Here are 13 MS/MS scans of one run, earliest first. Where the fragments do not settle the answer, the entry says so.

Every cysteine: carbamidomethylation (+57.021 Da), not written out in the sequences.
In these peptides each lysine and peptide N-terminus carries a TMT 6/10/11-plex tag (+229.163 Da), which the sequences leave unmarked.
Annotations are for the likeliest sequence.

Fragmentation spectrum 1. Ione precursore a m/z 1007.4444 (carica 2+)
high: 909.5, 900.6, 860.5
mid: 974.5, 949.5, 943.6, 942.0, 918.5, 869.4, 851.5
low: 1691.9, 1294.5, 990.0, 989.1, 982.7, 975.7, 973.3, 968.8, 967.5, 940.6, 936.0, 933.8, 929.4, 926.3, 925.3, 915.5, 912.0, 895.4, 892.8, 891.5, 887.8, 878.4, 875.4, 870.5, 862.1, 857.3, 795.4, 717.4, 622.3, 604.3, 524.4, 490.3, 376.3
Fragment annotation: 376.3 = y1 | 490.3 = y2 | 604.3 = y3 | 717.4 = y4 | 943.6 = y6 | 925.3 = y6-H2O | 622.3 = b3-H3PO4 | 973.3 = b6-H3PO4 | 926.3 = y6-H2O 13C
Rank 1: S[+79.9663]RS[+79.9663]PSS[+79.9663]PELNNK
Estimated confidence: favoured
Next best: S[+79.9663]RS[+79.9663]PS[+79.9663]SPELNNK - outside chance; SRS[+79.9663]PS[+79.9663]S[+79.9663]PELNNK - outside chance
The site of the modification is ambiguous.
Protein match: Serine/arginine repetitive matrix protein 2 (SRRM2, Q9UQ35)

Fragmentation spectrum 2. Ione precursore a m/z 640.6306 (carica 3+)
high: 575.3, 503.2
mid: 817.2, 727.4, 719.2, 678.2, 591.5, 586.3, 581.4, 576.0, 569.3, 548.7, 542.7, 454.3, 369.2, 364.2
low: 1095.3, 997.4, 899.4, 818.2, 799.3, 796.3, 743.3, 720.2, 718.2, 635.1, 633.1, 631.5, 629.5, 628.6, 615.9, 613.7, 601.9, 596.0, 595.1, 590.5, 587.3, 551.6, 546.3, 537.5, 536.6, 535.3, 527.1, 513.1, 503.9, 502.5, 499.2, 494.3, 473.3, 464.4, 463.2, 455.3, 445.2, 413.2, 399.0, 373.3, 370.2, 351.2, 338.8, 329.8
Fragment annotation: 369.2 = y3 | 633.1 = y5 | 817.2 = y7 | 631.5 = y10^2+ | 535.3 = y5-H3PO4 | 719.2 = y7-H3PO4 | 997.4 = y9-H3PO4 | 364.2 = b3-H3PO4^2+ | 503.2 = b5-H3PO4^2+ | 727.4 = b3-H3PO4 or b9-H3PO4^2+ | 370.2 = y3 13C | 818.2 = y7 13C
Rank 1: AKS[+79.9663]PT[+79.9663]PSPS[+79.9663]PPR
Estimated confidence: probable
Protein match: Serine/arginine repetitive matrix protein 1 (SRRM1, Q8IYB3)
Order not fixed by the main ion series: A1-K2, S3-T5, P6-S7, P8-S9, P10-R12

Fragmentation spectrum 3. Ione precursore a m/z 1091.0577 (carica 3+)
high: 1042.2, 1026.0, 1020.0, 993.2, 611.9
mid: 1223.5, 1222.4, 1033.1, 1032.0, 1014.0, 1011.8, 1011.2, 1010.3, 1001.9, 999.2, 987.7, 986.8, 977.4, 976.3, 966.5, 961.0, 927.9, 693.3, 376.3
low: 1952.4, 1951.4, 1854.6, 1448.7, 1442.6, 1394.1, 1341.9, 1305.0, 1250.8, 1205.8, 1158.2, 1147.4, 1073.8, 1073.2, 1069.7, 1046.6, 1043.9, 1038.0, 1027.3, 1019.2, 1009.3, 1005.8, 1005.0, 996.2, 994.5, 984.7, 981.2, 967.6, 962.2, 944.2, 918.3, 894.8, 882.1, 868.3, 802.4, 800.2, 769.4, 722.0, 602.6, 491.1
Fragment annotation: 376.3 = y1 | 491.1 = y2 | 1222.4 = y8 | 611.9 = y8^2+ | 693.3 = y9^2+ | 1442.6 = y10 | 722.0 = y10^2+ | 984.7 = y14^2+ | 769.4 = b5 | 868.3 = b6 | 800.2 = b11^2+ | 1073.8 = b16^2+ | 1448.7 = b22^2+ | 986.8 = y15-H3PO4^2+ | 894.8 = b14-H3PO4^2+ | 1341.9 = b21-H3PO4^2+ | 1223.5 = y8 13C
Rank 1: GHDDDVS[+79.9663]S[+79.9663]TS[+79.9663]EDDGYPEDM[+15.9949]DQDK
Estimated confidence: uncertain
Next best: GHDDDVS[+79.9663]ST[+79.9663]S[+79.9663]EDDGYPEDM[+15.9949]DQDK - outside chance; GHDDDVS[+79.9663]S[+79.9663]T[+79.9663]SEDDGYPEDM[+15.9949]DQDK - outside chance; GHDDDVSS[+79.9663]T[+79.9663]S[+79.9663]EDDGYPEDM[+15.9949]DQDK - outside chance
The site of the modification is ambiguous.
Protein match: WW domain-binding protein 11 (WBP11, Q9Y2W2)

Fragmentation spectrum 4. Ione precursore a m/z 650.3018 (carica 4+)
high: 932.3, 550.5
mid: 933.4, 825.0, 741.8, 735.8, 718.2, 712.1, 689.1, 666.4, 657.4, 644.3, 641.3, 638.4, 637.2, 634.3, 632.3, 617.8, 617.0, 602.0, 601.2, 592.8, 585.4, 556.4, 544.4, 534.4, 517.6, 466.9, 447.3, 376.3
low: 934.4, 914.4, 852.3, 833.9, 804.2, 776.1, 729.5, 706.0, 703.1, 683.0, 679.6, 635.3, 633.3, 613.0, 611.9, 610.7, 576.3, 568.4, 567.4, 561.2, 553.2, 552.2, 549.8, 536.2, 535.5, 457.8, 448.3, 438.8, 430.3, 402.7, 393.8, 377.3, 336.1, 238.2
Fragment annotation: 376.3 = y1 | 447.3 = y2 | 534.4 = y3 | 833.9 = y15^2+ | 632.3 = b4 | 932.3 = b7 | 657.4 = y12-H3PO4^2+ | 825.0 = y15-H2O^2+ | 914.4 = b7-H2O | 377.3 = y1 13C | 448.3 = y2 13C | 633.3 = b4 13C | 933.4 = b7 13C
Rank 1: SLSDN[+0.9840]GQPGTPDPADS[+79.9663]GGTSAK
Estimated confidence: favoured

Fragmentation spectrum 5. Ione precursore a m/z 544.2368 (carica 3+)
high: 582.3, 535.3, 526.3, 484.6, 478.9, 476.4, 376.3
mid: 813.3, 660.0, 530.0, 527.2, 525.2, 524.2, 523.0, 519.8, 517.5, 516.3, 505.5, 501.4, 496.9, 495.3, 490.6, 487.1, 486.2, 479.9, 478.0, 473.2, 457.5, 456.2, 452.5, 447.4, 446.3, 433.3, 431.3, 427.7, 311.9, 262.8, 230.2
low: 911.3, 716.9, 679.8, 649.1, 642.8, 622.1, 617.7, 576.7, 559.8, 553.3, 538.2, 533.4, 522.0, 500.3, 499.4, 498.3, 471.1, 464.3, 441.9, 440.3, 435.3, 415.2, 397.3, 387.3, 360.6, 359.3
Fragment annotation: 387.3 = y3 | 484.6 = y4 | 911.3 = y7 | 456.2 = y7^2+ | 397.3 = b1 | 535.3 = b2-H2O | 311.9 = b3-H3PO4^2+ | 441.9 = b5-H3PO4^2+ | 679.8 = b9-H3PO4^2+ | 490.6 = b5^2+ or y8-H3PO4^2+ | 525.2 = a2 or b6-H3PO4^2+
Rank 1: S[+79.9663]RS[+79.9663]PYS[+79.9663]PVLR
Estimated confidence: probable
Protein match: Cyclin-dependent kinase 13 (CDK13, Q14004)
Order not fixed by the main ion series: R2-S3, P4-S6, V8-R10

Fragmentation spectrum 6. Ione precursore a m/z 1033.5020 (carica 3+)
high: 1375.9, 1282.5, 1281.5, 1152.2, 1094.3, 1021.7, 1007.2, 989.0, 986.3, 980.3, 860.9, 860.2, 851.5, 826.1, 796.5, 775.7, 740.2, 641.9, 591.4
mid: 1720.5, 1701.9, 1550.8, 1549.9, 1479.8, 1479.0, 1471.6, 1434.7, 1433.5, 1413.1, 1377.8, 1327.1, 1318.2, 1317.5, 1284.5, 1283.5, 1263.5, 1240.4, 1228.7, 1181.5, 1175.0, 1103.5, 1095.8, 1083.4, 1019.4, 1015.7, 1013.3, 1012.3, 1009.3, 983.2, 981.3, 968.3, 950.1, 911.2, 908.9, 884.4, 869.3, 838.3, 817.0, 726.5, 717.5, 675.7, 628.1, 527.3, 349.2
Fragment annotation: 349.2 = y3 | 796.5 = y8 | 911.2 = y9 | 1012.3 = y10 | 1083.4 = y11 | 1281.5 = y13 | 527.3 = b3 | 884.4 = b4 | 1181.5 = b7 | 591.4 = b7^2+ | 1479.0 = b10 | 740.2 = b10^2+ | 1549.9 = b11 | 826.1 = b12^2+ | 1094.3 = b17^2+ | 1152.2 = b18^2+ | 1318.2 = b22^2+ | 1375.9 = b23^2+ | 675.7 = y14-H3PO4^2+ | 726.5 = y15-H3PO4^2+ | 851.5 = y17-H2O^2+ | 1377.8 = y25-H2O^2+ | 1103.5 = b18-H3PO4^2+ | 1327.1 = b23-H3PO4^2+ | 775.7 = y15^2+ or b11^2+ | 860.2 = y17^2+ or y18-H3PO4^2+ | 908.9 = y18^2+ or b14-H3PO4^2+ | 1013.3 = y10 13C | 1282.5 = y13 13C | 1479.8 = b10 13C | 1550.8 = b11 13C
Rank 1: PAEKPAETPVATS[+79.9663]PTATDSTSGDSSR
Estimated confidence: probable
Next best: PAEKPAETPVATSPT[+79.9663]ATDSTSGDSSR - outside chance
The site of the modification is ambiguous.
Protein match: UV excision repair protein RAD23 homolog B (RAD23B, P54727)
Order not fixed by the main ion series: P1-E3, P5-E7, T8-V10, P14-T15, S19-G22, S24-R26

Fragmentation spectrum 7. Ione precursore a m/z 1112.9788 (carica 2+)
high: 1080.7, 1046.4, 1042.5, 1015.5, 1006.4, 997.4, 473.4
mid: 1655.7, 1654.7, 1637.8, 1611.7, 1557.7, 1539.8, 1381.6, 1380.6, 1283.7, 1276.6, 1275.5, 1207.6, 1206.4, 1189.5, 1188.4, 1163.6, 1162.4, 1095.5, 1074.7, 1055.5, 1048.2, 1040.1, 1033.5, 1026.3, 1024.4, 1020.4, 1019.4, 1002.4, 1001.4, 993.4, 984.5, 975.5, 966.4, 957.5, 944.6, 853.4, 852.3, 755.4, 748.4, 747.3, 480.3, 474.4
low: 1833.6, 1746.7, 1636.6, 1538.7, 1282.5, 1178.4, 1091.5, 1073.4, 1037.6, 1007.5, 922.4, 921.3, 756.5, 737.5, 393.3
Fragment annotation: 473.4 = y2 | 755.4 = y4 | 852.3 = y5 | 1019.4 = y6 | 1283.7 = y8 | 1380.6 = y9 | 393.3 = b1 | 480.3 = b2 | 1206.4 = b8 | 737.5 = y4-H2O | 921.3 = y6-H3PO4 | 1001.4 = y6-H2O | 1282.5 = y9-H3PO4 | 747.3 = b5-H3PO4 | 1188.4 = b8-H2O | 1275.5 = b9-H3PO4 | 1654.7 = b12-H3PO4 | 1015.5 = a7 | 1178.4 = a8 | 474.4 = y2 13C | 748.4 = b5-H3PO4 13C | 756.5 = y4 13C | 853.4 = y5 13C
Rank 1: YSPTS[+79.9663]PTYS[+79.9663]PTT[+79.9663]PK
Estimated confidence: favoured
Next best: YSPTS[+79.9663]PTYS[+79.9663]PT[+79.9663]TPK - outside chance; YSPT[+79.9663]SPTYS[+79.9663]PTT[+79.9663]PK - outside chance; YS[+79.9663]PTSPTYS[+79.9663]PTT[+79.9663]PK - outside chance
The site of the modification is ambiguous.
Protein match: DNA-directed RNA polymerase II subunit RPB1 (POLR2A, P24928)

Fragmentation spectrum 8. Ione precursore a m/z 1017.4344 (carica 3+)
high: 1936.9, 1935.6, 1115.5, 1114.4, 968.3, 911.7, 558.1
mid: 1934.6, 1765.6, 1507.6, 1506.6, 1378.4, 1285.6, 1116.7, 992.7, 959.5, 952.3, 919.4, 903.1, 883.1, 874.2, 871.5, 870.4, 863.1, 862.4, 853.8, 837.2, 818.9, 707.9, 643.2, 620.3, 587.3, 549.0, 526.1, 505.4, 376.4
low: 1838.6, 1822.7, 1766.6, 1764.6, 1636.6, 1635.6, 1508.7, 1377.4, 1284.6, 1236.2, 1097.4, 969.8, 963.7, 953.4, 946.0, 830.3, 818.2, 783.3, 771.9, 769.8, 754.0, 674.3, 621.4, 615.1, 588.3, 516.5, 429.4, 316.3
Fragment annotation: 376.4 = y1 | 505.4 = y2 | 620.3 = y3 | 783.3 = y4 | 870.4 = y5 | 1114.4 = y7 | 558.1 = y7^2+ | 1284.6 = y9 | 643.2 = y9^2+ | 771.9 = y11^2+ | 429.4 = b2 | 587.3 = b4 | 674.3 = b5 | 837.2 = b6 | 952.3 = b7 | 1377.4 = b10 | 1506.6 = b11 | 1635.6 = b12 | 818.2 = b12^2+ | 1764.6 = b13 | 883.1 = b13^2+ | 911.7 = b14^2+ | 1934.6 = b15 | 968.3 = b15^2+ | 862.4 = b14-H3PO4^2+ | 919.4 = b15-H3PO4^2+ | 588.3 = b4 13C | 871.5 = y5 13C | 953.4 = b7 13C
Rank 1: QASASYDS[+79.9663]EEEEEGLPM[+15.9949]SYDEK at M+2
Estimated confidence: probable
Protein match: Bromodomain-containing protein 3 (BRD3, Q15059)
Order not fixed by the main ion series: Q1-A2, S3-A4, S8-E10, P16-M17

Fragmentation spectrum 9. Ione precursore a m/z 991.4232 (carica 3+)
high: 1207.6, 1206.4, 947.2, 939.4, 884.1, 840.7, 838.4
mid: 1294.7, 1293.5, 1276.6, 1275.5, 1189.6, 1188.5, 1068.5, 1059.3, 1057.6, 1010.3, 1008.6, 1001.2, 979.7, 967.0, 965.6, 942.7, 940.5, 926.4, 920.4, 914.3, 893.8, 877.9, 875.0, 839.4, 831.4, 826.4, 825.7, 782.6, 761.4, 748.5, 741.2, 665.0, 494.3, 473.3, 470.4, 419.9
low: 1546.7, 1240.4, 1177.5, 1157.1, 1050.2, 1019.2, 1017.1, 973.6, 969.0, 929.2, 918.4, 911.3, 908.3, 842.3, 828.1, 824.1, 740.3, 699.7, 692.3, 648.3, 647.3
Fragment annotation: 473.3 = y2 | 741.2 = y4 | 838.4 = y5 | 419.9 = y5^2+ | 939.4 = y6 | 470.4 = y6^2+ | 665.0 = y9^2+ | 748.5 = y10^2+ | 840.7 = y12^2+ | 884.1 = y13^2+ | 965.6 = y14^2+ | 1057.6 = y16^2+ | 494.3 = b2 | 692.3 = b4 | 1206.4 = b8 | 1293.5 = b9 | 875.0 = y13-H2O^2+ | 761.4 = b5-H3PO4 | 1188.5 = b8-H2O | 1275.5 = b9-H2O | 1546.7 = b12-H3PO4 | 1019.2 = b16-H3PO4^2+ | 831.4 = y12-H2O^2+ or a5 | 839.4 = y5 13C | 940.5 = y6 13C | 1189.6 = b8-H2O 13C | 1207.6 = b8 13C | 1276.6 = b9-H2O 13C | 1294.7 = b9 13C
Rank 1: YTPTS[+79.9663]PSYSPSS[+79.9663]PEYTPTS[+79.9663]PK
Estimated confidence: favoured
Next best: YTPTS[+79.9663]PSYSPS[+79.9663]SPEYTPTS[+79.9663]PK - outside chance; YTPTS[+79.9663]PSYSPSS[+79.9663]PEYTPT[+79.9663]SPK - outside chance
The site of the modification is ambiguous.
Protein match: DNA-directed RNA polymerase II subunit RPB1 (POLR2A, P24928)

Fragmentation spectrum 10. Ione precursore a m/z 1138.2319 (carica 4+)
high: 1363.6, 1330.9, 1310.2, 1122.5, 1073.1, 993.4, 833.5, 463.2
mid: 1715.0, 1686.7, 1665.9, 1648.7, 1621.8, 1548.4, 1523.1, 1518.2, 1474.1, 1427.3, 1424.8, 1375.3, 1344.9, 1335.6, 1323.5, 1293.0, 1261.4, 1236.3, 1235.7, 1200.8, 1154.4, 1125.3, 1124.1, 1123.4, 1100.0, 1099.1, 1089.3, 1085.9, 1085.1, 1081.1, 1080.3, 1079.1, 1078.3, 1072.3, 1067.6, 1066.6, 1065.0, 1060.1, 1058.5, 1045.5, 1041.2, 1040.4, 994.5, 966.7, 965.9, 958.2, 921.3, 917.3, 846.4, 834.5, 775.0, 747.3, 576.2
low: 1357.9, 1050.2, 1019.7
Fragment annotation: 463.2 = y2 | 921.3 = y7 | 1665.9 = y11 | 833.5 = y11^2+ | 966.7 = y13^2+ | 1715.0 = y25^2+ | 846.4 = b6 | 993.4 = b7 | 1122.5 = b8 | 1310.2 = b20^2+ | 1621.8 = b23^2+ | 1686.7 = b24^2+ | 1518.2 = y22-H2O^2+ | 1154.4 = b18-H3PO4^2+ | 1261.4 = b20-H3PO4^2+ | 1344.9 = b21-H3PO4^2+ | 747.3 = y5 or a5 | 1073.1 = y15^2+ or y23^3+ | 994.5 = b7 13C | 1123.4 = b8 13C
Rank 1: ETDEAAFEPDYNES[+79.9663]DS[+79.9663]ESNVS[+79.9663]VKEEESSGNISK
Estimated confidence: outside chance
Next best: ETDEAAFEPDYNES[+79.9663]DSES[+79.9663]NVS[+79.9663]VKEEESSGNISK - outside chance; ETDEAAFEPDY[+79.9663]NES[+79.9663]DSESNVS[+79.9663]VKEEESSGNISK - outside chance; ETDEAAFEPDYNESDS[+79.9663]ES[+79.9663]NVS[+79.9663]VKEEESSGNISK - outside chance
The site of the modification is ambiguous.

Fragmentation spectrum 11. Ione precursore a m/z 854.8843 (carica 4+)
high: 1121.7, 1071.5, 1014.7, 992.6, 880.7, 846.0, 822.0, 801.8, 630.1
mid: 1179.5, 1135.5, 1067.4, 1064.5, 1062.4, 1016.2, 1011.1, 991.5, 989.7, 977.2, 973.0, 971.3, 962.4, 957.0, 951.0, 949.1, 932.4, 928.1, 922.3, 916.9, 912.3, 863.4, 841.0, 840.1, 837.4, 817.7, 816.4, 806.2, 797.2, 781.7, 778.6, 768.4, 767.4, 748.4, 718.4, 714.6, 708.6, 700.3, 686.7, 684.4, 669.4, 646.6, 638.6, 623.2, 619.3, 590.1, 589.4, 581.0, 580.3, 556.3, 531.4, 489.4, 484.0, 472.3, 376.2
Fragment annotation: 623.2 = y5 | 880.7 = y8 | 718.4 = y13^2+ | 1014.7 = y17^2+ | 556.3 = b3 | 684.4 = b4 | 962.4 = b6 | 991.5 = b14^2+ | 863.4 = y8-NH3 | 1064.5 = y10-NH3 | 669.4 = y13-H3PO4^2+ | 767.4 = b5-H3PO4 | 837.4 = a5 | 590.1 = y11^2+ or b9-H3PO4^2+ | 768.4 = b5-H3PO4 13C
Rank 1: QVVQT[+79.9663]PNTVLS[+79.9663]T[+79.9663]PFRTPSNGAEGLT[+79.9663]PR
Estimated confidence: outside chance
Next best: QVVQT[+79.9663]PNT[+79.9663]VLST[+79.9663]PFRTPSNGAEGLT[+79.9663]PR - outside chance; QVVQTPNT[+79.9663]VLS[+79.9663]T[+79.9663]PFRTPSNGAEGLT[+79.9663]PR - outside chance; QVVQT[+79.9663]PNTVLSTPFRT[+79.9663]PS[+79.9663]NGAEGLT[+79.9663]PR - outside chance
The site of the modification is ambiguous.

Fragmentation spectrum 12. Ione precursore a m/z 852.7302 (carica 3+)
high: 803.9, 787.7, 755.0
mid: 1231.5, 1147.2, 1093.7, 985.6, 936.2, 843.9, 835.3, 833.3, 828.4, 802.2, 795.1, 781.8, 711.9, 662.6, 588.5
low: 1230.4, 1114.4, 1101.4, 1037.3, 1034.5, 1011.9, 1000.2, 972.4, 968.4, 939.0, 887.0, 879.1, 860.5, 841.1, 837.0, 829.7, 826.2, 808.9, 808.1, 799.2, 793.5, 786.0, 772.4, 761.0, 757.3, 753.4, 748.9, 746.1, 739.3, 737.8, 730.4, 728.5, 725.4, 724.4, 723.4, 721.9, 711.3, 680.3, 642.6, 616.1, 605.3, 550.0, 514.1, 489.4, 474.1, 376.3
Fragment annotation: 376.3 = y1 | 489.4 = y2 | 588.5 = y3 | 968.4 = b6 | 787.7 = b11^2+ | 843.9 = b12^2+ | 1034.5 = b15^2+ | 772.4 = y5-H3PO4 | 550.0 = y8-H3PO4^2+ | 746.1 = y11-H3PO4^2+ | 757.3 = b5-H3PO4 | 985.6 = b15-H3PO4^2+ | 662.6 = y10-H3PO4^2+ or y9^2+ | 795.1 = y11^2+ or b12-H3PO4^2+ | 835.3 = b12-H2O^2+ or b12-NH3^2+
Rank 1: DDS[+79.9663]LDLS[+79.9663]PQGRLS[+79.9663]DVLK
Estimated confidence: probable
Protein match: E3 ubiquitin-protein ligase TRIP12 (TRIP12, Q14669)
Order not fixed by the main ion series: D1-L6, S7-R11, S13-D14

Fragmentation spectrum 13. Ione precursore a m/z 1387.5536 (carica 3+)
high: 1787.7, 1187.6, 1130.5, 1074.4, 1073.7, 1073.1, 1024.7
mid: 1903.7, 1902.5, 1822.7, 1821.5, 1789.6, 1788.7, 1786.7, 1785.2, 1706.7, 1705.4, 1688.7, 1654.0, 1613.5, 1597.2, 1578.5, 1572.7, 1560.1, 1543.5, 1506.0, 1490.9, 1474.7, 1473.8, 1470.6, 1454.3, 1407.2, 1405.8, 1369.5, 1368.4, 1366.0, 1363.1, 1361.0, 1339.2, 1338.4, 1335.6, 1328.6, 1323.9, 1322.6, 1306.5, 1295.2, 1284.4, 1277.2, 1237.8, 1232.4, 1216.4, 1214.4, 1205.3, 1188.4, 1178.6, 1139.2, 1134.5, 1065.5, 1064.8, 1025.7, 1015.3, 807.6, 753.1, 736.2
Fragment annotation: 1065.5 = y7 | 1232.4 = y8 | 1024.7 = y16^2+ | 1073.7 = y17^2+ | 1187.6 = y19^2+ | 1473.8 = y25^2+ | 1328.6 = b10 | 1572.7 = b12 | 1786.7 = b14 | 1407.2 = b24^2+ | 1134.5 = y8-H3PO4 | 1214.4 = b8 or y8-H2O | 1787.7 = b14 13C
Rank 1: FSEMMNNMGGDEDVDLPEVDGADDDS[+79.9663]QDSDDEK at M+1
Estimated confidence: favoured
Next best: FSEMMNNMGGDEDVDLPEVDGADDDSQDS[+79.9663]DDEK at M+1 - outside chance
The site of the modification is ambiguous.
Protein match: Prostaglandin E synthase 3 (PTGES3, Q15185)

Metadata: The material is from Homo sapiens. The study examines how short (3 h) amino acid withdrawal remodels the phosphoproteome of cytosolic and nuclear fractions of HEK293T cells. Fractionated samples from fed and starved cells were combined by TMT labelling, enriched for phosphopeptides and split into high-pH fractions. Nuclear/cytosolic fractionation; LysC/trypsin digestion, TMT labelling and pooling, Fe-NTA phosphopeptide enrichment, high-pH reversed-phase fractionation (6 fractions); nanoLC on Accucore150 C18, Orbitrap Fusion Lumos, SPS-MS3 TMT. Digested with trypsin. Instrument: Orbitrap Fusion Lumos, CID. The fragment scans are low resolution (about ±0.5 m/z).